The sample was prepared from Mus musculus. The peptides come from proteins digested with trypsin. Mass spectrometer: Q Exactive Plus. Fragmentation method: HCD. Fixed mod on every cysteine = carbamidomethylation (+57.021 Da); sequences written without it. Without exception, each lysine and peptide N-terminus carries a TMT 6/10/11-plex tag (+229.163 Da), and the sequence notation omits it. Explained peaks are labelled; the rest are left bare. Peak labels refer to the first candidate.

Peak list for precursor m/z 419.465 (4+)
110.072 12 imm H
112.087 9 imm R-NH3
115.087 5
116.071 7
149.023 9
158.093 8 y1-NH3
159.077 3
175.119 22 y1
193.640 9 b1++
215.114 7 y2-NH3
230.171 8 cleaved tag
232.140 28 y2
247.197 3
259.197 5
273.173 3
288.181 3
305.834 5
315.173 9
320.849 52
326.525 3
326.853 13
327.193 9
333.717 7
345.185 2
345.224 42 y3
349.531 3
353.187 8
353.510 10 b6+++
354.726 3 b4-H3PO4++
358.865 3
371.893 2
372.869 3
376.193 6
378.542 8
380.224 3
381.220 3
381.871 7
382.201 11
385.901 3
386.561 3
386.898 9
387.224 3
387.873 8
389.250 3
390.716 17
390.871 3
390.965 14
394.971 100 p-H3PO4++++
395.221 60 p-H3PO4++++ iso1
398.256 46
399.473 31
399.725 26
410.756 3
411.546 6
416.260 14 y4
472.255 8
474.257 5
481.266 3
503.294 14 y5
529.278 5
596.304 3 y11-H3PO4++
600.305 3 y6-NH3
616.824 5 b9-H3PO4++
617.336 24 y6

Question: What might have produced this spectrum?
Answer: RPS(ph)RHDNSAIGR [99%]